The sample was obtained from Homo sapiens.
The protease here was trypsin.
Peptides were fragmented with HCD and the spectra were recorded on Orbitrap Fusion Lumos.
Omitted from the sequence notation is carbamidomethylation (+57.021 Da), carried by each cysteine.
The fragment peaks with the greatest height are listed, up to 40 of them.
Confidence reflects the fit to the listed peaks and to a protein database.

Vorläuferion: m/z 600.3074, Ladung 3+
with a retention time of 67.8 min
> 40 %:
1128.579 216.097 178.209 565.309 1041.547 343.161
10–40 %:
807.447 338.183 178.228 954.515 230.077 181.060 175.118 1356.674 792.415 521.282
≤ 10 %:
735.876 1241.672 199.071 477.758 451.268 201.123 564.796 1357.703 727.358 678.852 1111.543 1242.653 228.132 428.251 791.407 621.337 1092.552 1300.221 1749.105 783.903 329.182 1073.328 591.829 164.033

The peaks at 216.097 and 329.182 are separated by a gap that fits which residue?
The step is 113.085; leucine or isoleucine (L/I) has residue mass 113.084 and matches it.

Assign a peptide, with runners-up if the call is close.
  SQLNDISSFK(+114.04)NIYR (prob. 99%)

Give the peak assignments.
175.12 y(1), 199.07 b(2)-NH3, 201.12 int(IS), 216.10 b(2), 228.13 int(LN), 230.08 int(ND), 329.18 b(3), 338.18 y(2), 343.16 int(LND), 451.27 y(3), 477.76 y(6)^2+, 521.28 y(7)^2+, 564.80 y(8)^2+, 565.31 y(4), 621.34 y(9)^2+, 678.85 y(10)^2+, 727.36 y(11)-NH3^2+, 735.88 y(11)^2+, 783.90 y(12)-NH3^2+, 792.42 y(12)^2+, 807.45 y(5), 954.52 y(6), 1041.55 y(7), 1111.54 y(8)-NH3, 1128.58 y(8), 1241.67 y(9), 1356.67 y(10)